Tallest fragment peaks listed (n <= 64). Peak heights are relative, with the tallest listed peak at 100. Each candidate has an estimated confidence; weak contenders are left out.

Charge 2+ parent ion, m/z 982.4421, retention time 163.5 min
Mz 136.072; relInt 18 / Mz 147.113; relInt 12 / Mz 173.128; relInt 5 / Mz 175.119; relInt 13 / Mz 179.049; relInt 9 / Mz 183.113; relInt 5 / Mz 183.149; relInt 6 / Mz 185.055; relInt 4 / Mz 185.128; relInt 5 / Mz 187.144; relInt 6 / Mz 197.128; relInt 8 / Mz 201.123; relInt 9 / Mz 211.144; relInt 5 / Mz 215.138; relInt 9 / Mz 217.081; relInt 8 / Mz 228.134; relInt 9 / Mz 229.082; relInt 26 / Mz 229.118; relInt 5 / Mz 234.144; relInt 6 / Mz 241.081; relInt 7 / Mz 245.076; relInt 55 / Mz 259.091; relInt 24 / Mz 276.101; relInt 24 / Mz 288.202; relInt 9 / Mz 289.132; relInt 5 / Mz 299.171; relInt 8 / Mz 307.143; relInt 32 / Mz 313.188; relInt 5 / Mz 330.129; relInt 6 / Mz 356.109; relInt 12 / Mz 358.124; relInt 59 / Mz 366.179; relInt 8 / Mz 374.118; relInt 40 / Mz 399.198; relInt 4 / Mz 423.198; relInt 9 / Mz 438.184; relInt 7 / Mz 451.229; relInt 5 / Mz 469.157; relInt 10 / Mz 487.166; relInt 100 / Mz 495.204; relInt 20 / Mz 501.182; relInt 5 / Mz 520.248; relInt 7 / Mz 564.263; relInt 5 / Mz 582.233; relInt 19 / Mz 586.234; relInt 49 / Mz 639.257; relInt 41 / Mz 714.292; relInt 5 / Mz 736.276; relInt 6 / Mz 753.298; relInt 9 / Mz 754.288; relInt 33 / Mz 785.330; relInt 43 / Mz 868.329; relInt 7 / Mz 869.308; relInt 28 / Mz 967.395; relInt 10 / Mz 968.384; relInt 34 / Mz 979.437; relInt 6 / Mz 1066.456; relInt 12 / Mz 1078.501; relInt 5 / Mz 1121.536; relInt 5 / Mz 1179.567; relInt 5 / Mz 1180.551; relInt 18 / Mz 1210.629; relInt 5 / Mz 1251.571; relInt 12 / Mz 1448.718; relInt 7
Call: [+42.0106]-ADEEVQALVVDNGSGMC[+57.0215]K [very high]
Mods: acetylation on the N-terminus and carbamidomethylation on C17
Elemental formula: C79H130N22O32S2
Calculated monoisotopic mass: 1962.8663 Da
Explained intensity: 69%
Backbone bonds with an ion: 16 of 17
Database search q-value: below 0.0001
Measured neutral mass: 1962.870 Da
Residues the ladder does not order: A1-D2
Annotation: y(1) = 147.113 | y(2) = 307.143 | y(3) = 438.184 | y(4) = 495.204 | y(5) = 582.233 | y(6) = 639.257 | y(7) = 753.298 | y(8) = 868.329 | y(9) = 967.395 | y(10) = 1066.456 | b(2) = 229.082 | b(3) = 358.124 | b(4) = 487.166 | b(5) = 586.234 | b(6) = 714.292 | b(7) = 785.330 | y(2)-18 = 289.132 | y(7)-17 = 736.276 | b(4)-18 = 469.157 | a(3) = 330.129 | internal-AL = 185.128 | internal-EV-28 = 201.123 | internal-DE-28 = 217.081 | internal-VQ = 228.134 | internal-EV = 229.118 | internal-EE-18 = 241.081 | internal-DE = 245.076 | internal-EE = 259.091 | internal-SGM = 276.101 | internal-VQA = 299.171 | internal-QAL = 313.188 | internal-DEE-18 = 356.109 | internal-DEE = 374.118

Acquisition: Species sampled: Schistosoma mansoni. Cleaved with trypsin.